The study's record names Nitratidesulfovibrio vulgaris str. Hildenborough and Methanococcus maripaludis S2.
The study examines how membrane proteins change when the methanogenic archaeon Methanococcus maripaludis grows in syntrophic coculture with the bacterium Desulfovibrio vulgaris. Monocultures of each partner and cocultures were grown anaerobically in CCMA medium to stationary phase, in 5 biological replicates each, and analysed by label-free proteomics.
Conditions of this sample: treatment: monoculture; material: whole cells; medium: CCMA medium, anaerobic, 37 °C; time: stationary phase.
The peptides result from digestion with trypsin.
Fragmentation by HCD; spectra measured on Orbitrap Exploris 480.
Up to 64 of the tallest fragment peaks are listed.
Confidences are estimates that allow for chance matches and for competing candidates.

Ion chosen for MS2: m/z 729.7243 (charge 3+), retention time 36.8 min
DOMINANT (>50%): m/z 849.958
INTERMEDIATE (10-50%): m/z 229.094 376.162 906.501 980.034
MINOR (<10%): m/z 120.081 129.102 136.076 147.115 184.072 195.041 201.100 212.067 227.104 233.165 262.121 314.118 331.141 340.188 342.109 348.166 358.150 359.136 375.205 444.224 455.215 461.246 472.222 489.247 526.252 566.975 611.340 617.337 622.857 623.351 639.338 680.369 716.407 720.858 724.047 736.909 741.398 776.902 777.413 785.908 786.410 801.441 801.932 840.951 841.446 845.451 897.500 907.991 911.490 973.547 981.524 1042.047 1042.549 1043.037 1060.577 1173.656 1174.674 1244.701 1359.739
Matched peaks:
- imm. F, 120.081
- y1-H2O+, 129.102
- y1+, 147.115
- a2+, 201.100
- b2-NH3+, 212.067
- internal-PE, 227.104
- b2+, 229.094
- internal-NF, 262.121
- internal-LPE, 340.188
- a3+, 348.166
- b3-H2O+, 358.150
- b3-NH3+, 359.136
- internal-NFL, 375.205
- b3+, 376.162
- internal-PELD, 455.215
- b4-NH3+, 472.222
- b4+, 489.247
- internal-PELDA, 526.252
- y5+, 617.337
- y11++, 622.857
- internal-PELDAI, 639.338
- y12++, 680.369
- y6+, 716.407
- precursor-NH3+++, 724.047
- y13++, 736.909
- b14-H2O++, 776.902
- b14++, 785.908
- b14++ 13C, 786.410
- y15-H2O++, 840.951
- y15-NH3++, 841.446
- y7+, 845.451
- y15++, 849.958
- y16-H2O++, 897.500
- y16++, 906.501
- y8+, 973.547
- y17++, 980.034
- y9+, 1060.577
- y10+, 1173.656
- y11+, 1244.701
- y12+, 1359.739
Ranked matches:
1) NNFLPELDAISKEVRENAK [confident]
Molecular formula: C95H155N27O32 | From protein: LL-diaminopimelate aminotransferase (dapL, Q6LX26) | Organism: Methanococcus maripaludis